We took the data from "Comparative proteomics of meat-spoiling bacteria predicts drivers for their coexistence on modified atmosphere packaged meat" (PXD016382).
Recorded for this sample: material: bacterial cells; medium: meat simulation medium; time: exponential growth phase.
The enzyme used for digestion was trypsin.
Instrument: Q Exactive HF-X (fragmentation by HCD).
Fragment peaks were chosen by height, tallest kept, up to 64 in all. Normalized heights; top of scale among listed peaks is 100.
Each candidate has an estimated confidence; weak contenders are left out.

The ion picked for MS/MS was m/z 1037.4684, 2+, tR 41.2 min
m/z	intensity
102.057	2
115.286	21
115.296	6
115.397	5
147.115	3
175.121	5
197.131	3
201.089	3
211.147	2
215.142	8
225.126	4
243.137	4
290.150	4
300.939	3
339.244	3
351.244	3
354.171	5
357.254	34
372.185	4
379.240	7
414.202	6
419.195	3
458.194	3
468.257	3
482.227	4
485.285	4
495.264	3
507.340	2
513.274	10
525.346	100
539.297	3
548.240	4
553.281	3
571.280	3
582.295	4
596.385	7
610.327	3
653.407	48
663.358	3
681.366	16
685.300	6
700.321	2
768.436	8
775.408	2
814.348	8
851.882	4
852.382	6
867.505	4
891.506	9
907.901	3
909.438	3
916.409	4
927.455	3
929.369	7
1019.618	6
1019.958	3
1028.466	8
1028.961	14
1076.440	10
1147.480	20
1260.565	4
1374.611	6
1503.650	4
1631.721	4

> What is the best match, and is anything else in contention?
#1 EIEAGAENIAFDEHEEDR (very strong, 99%)

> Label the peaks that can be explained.
1147.480 (y9+) | 1028.961 (prec-NH3++) | 1076.440 (y8+) | 814.348 (y6+) | 215.142 (a2+) | 1028.466 (prec-H2O++) | 929.369 (y7+) | 685.300 (y5+) | 852.382 (y15++ 13C) | 1374.611 (y11+) | 175.121 (y1+) | 354.171 (b3-H2O+) | 243.137 (b2+) | 851.882 (y15++) | 482.227 (b5-H2O+) | 372.185 (b3+) | 1503.650 (y12+) | 1260.565 (y10+) | 225.126 (b2-H2O+) | 1631.721 (y14+) | 290.150 (y2+) | 916.409 (y16++) | 548.240 (y4+) | 927.455 (b9+) | 419.195 (y3+) | 909.438 (b9-H2O+) | 571.280 (b6+) | 102.057 (a1+) | 700.321 (b7+)

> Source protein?
Uncharacterized protein (RAK27_00525, A0AAW9JUH6, Carnobacterium maltaromaticum), residues 66 to 83.

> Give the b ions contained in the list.
b2, b3, b6, b7 and b9.

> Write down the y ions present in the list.
y1, y2, y3, y4, y5, y6, y7, y8, y9, y10, y11, y12, y14, y15 and y16.

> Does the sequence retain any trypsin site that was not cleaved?
No.